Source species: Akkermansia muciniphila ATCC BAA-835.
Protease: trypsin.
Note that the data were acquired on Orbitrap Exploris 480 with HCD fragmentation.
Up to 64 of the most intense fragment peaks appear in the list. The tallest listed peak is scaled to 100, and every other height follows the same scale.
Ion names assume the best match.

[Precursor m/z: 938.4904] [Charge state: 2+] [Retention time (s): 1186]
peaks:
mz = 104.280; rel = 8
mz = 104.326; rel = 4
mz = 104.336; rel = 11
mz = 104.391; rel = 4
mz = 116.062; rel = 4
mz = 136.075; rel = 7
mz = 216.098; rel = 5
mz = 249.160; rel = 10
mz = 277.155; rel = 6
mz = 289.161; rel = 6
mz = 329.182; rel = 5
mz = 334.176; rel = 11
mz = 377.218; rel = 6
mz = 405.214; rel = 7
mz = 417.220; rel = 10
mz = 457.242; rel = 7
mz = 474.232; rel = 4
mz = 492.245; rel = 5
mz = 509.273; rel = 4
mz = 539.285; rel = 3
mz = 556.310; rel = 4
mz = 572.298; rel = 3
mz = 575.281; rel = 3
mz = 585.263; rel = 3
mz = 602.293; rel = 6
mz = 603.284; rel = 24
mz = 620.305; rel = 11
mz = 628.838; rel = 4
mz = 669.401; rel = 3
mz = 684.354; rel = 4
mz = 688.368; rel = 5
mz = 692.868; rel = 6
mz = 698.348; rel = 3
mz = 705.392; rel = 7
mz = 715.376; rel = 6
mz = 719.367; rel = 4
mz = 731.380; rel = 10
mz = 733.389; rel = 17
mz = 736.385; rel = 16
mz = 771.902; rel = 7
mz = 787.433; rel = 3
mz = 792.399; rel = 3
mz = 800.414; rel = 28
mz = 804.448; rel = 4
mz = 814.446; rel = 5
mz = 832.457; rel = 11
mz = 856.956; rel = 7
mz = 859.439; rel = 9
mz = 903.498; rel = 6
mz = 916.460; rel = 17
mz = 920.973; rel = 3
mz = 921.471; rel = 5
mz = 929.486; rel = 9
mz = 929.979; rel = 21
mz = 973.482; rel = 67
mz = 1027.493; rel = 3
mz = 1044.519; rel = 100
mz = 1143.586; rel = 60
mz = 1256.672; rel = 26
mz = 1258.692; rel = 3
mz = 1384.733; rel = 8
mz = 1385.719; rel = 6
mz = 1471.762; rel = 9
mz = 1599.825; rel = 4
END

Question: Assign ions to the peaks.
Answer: 289.161 [y(3)], 417.220 [y(4)], 603.284 [y(6)], 731.380 [y(7)], 859.439 [y(9)], 916.460 [y(10)], 973.482 [y(11)], 1044.519 [y(12)], 1143.586 [y(13)], 572.298 [y(13)++], 1256.672 [y(14)], 628.838 [y(14)++], 1384.733 [y(15)], 692.868 [y(15)++], 1471.762 [y(16)], 736.385 [y(16)++], 771.902 [y(17)++], 1599.825 [y(18)], 800.414 [y(18)++], 856.956 [y(19)++], 277.155 [b(2)], 334.176 [b(3)], 405.214 [b(4)], 492.245 [b(5)], 620.305 [b(6)], 733.389 [b(7)], 832.457 [b(8)], 903.498 [b(9)], 1027.493 [y(12)-NH3], 684.354 [y(15)-NH3++], 474.232 [b(5)-H2O], 602.293 [b(6)-H2O], 715.376 [b(7)-H2O], 814.446 [b(8)-H2O], 249.160 [a(2)], 377.218 [a(4)], 705.392 [a(7)], 929.486 [precursor-H2O++], 929.979 [precursor-NH3++], 216.098 [int SQ], 329.182 [int SQL], 136.075 [Y immonium]

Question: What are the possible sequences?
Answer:
1. YLGASQLVAGGGAKGEQGGR, 0.99

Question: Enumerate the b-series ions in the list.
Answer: b2, b3, b4, b5, b6, b7, b8 and b9.

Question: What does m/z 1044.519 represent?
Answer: The ion y(12) accounts for m/z 1044.519: the last 12 residues (AGGGAKGEQGGR), charge 1+.